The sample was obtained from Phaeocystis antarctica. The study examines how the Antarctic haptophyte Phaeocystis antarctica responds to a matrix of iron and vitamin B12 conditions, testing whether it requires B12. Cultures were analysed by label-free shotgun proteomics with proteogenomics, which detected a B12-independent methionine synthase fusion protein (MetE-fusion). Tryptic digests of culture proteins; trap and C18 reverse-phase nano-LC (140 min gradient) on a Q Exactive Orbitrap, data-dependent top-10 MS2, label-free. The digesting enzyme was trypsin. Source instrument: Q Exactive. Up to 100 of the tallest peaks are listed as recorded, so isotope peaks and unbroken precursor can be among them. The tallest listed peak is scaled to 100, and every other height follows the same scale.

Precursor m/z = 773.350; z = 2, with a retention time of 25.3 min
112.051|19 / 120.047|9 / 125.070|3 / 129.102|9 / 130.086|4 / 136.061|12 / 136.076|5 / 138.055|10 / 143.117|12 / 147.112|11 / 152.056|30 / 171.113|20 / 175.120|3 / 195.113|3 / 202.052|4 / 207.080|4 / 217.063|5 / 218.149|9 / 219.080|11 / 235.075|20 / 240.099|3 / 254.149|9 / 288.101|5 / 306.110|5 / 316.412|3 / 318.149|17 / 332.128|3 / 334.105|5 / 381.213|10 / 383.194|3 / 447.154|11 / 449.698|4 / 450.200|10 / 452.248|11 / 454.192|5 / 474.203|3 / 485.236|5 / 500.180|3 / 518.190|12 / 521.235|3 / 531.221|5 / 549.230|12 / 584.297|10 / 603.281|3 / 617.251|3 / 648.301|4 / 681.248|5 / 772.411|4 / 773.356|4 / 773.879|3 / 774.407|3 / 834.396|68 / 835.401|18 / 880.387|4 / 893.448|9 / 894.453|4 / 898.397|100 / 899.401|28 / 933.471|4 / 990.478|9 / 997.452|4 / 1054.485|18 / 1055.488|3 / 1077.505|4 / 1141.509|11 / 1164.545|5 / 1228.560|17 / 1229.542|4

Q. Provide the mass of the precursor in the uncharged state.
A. It is 1544.685 Da, since (m/z − 1.00728) × 2 gives that value.

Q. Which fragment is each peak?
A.
* 129.102 = y1-H2O
* 130.086 = y1-NH3
* 136.076 = imm Y
* 143.117 = a2
* 147.112 = y1
* 171.113 = b2
* 207.080 = int. M[Oxidation]S-CO
* 217.063 = int. M[Oxidation]S-H2O
* 218.149 = y2
* 219.080 = int. AM[Oxidation]
* 235.075 = int. M[Oxidation]S
* 254.149 = b3-CH4SO
* 288.101 = int. AM[Oxidation]S-H2O
* 306.110 = int. AM[Oxidation]S
* 318.149 = b3
* 332.128 = int. PSM[Oxidation]
* 334.105 = int. M[Oxidation]DA
* 381.213 = y3
* 447.154 = int. PSM[Oxidation]D
* 449.698 = y8^2
* 452.248 = y4
* 474.203 = b5-H2O
* 485.236 = b6-CH4SO
* 518.190 = int. PSM[Oxidation]DA
* 521.235 = a6
* 531.221 = b6-H2O
* 549.230 = b6
* 648.301 = b7
* 681.248 = int. PSM[Oxidation]DAY
* 834.396 = y8-CH4SO
* 835.401 = y8-CH4SO M+1
* 880.387 = y8-H2O
* 898.397 = y8
* 899.401 = y8 M+1
* 933.471 = y9-CH4SO
* 997.452 = y9
* 1054.485 = y10
* 1055.488 = y10 M+1
* 1141.509 = y11
* 1164.545 = y12-CH4SO
* 1228.560 = y12

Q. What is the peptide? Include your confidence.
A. VAM[Oxidation]SSGVPSM[Oxidation]DAYAK 99%

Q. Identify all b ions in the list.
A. b2, b3, b6 and b7.

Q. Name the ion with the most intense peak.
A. Identity of m/z 898.397: y8 - the last 8 residues (PSMDAYAK), charge 1+.

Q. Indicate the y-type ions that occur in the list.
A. y1, y2, y3, y4, y8, y9, y10, y11 and y12.